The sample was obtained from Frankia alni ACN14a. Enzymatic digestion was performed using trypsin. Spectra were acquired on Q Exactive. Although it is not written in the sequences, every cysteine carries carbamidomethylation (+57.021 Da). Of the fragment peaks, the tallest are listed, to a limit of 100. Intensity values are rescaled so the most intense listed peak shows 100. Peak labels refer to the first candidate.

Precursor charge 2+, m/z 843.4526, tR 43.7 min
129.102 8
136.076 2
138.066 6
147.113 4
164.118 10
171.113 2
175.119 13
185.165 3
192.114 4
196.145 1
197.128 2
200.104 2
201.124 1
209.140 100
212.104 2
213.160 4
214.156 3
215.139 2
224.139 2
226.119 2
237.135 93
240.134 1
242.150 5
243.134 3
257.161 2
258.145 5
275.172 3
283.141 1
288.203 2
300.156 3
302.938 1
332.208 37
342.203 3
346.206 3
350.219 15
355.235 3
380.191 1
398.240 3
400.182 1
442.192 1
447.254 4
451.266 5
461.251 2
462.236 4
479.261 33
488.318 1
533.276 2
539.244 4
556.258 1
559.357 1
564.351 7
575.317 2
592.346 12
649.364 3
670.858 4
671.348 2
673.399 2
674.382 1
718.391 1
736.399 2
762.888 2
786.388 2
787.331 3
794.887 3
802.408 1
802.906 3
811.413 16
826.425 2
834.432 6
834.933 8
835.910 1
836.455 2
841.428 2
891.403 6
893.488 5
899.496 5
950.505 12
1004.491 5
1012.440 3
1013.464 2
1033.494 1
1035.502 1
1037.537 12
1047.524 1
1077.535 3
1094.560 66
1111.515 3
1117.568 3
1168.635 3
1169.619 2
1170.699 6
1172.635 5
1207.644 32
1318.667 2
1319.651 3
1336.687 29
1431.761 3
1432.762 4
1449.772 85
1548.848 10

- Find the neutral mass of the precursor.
  The calculation (m/z − 1.00728) × 2 returns 1684.891 Da.

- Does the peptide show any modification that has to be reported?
  No reportable modification.

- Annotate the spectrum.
  imm(Y) (136.076); IG internal (171.113); y1+ (175.119); VL-CO internal (185.165); SL internal (201.124); a2+ (209.140); VL internal (213.160); LE-CO internal (215.139); b2+ (237.135); IGS-H2O internal (240.134); LE internal (243.134); IGS internal (258.145); y2+ (288.203); EIG internal (300.156); b3-H2O+ (332.208); VLE internal (342.203); b3+ (350.219); a4+ (451.266); b4-H2O+ (461.251); b4+ (479.261); y4+ (488.318); y5+ (559.357); a5+ (564.351); b5+ (592.346); b6+ (649.364); y6+ (673.399); b7-H2O+ (718.391); b7+ (736.399); parent-NH3++ (834.933); y8+ (893.488); y9+ (950.505); y10+ (1037.537); y11-NH3+ (1077.535); y11+ (1094.560); y12+ (1207.644); y13-H2O+ (1318.667); y13-NH3+ (1319.651); y13+ (1336.687); y14-H2O+ (1431.761); y14-H2O+ iso1 (1432.762); y14+ (1449.772); y15+ (1548.848)

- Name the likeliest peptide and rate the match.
  HVLEIGSGGYNASLLR 99%

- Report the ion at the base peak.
  What appears at m/z 209.140 is a2+, namely the first 2 residues (HV), charge 1+, minus CO.